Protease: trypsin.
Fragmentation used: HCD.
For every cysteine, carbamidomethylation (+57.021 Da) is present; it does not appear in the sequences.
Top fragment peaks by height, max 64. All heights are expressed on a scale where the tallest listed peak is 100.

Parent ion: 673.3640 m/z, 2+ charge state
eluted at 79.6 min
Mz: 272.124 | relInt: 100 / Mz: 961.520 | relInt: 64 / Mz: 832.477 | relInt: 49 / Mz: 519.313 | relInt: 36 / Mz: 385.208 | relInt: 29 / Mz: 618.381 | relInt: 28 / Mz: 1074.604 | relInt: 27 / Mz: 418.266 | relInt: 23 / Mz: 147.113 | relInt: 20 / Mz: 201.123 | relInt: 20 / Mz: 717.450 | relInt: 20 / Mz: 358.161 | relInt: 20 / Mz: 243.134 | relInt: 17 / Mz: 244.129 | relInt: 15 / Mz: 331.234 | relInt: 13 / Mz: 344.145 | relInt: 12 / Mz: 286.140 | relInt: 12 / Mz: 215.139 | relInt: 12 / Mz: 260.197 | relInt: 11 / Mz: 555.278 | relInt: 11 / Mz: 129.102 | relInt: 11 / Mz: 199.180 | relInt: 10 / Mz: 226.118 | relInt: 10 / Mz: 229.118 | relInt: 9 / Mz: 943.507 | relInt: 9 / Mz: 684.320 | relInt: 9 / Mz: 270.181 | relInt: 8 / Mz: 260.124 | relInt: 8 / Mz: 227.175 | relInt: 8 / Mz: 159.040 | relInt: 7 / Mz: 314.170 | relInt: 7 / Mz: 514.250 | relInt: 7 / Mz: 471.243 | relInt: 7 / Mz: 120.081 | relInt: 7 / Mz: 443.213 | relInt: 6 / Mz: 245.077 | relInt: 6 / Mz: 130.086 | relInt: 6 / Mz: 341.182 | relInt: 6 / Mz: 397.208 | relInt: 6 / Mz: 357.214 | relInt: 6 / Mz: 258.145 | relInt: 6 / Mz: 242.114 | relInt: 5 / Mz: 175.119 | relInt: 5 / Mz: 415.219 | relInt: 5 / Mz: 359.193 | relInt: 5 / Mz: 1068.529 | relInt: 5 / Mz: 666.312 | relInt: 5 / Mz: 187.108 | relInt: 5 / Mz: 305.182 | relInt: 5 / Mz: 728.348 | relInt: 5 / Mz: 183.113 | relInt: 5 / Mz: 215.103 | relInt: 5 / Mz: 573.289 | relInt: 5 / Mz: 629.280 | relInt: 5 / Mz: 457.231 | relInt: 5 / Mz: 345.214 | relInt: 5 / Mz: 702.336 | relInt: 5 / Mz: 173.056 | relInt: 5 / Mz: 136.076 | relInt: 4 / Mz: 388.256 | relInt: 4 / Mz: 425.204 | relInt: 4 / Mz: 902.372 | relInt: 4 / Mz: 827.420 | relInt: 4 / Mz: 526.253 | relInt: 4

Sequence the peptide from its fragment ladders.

The neutral mass calculated from the precursor m/z 673.3640 and charge 2+ is 1344.713 Da.

y fragments, read from the C-terminus, starting with one water and one proton (19.018):
y1 147.113: +128.095 = K
y2 260.197: +113.084 = L/I
y3 331.234: +71.037 = A
y4 418.266: +87.032 = S
y5 519.313: +101.047 = T
y6 618.381: +99.068 = V
y7 717.450: +99.069 = V
y8 832.477: +115.027 = D
y9 961.520: +129.043 = E
y10 1074.604: +113.084 = L/I
The gap from the last y ion to the whole peptide (MH+) is 271.12, which corresponds to a mass that would fit D + R

The b series goes from the N-terminus, and its starting value is a proton (1.007):
b1 159.040: +158.033 = D with the terminal +43.01
b2 272.124: +113.084 = L/I
b3 385.208: +113.084 = L/I
b4 514.250: +129.042 = E
b5 629.280: +115.030 = D
b6 728.348: +99.068 = V
b7 827.420: +99.072 = V

Match: (+43.01)-DILEDVVTSAIK, calculated mass 1344.714 Da. Telling L from I takes more than these masses.

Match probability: 99%
Peak identities: 129.102 [y1-H2O], 130.086 [y1-NH3], 147.113 [y1], 159.040 [b1], 183.113 [VT-H2O internal], 187.108 [DV-CO internal], 199.180 [IL-CO internal], 201.123 [VT internal], 215.103 [DV internal], 215.139 [LE-CO internal], 227.175 [IL internal], 242.114 [TSA-H2O internal], 243.134 [LE internal], 244.129 [a2], 245.077 [ED internal], 260.124 [TSA internal], 260.197 [y2], 272.124 [b2], 314.170 [DVV internal], 331.234 [y3], 344.145 [EDV internal], 357.214 [a3], 358.161 [LED internal], 359.193 [VTSA internal], 385.208 [b3], 415.219 [DVVT internal], 418.266 [y4], 443.213 [EDVV internal], 457.231 [LEDV internal], 471.243 [ILED internal], 514.250 [b4], 519.313 [y5], 618.381 [y6], 629.280 [b5], 717.450 [y7], 728.348 [b6], 827.420 [b7], 832.477 [y8], 943.507 [y9-H2O], 961.520 [y9], 1068.529 [b10-H2O], 1074.604 [y10]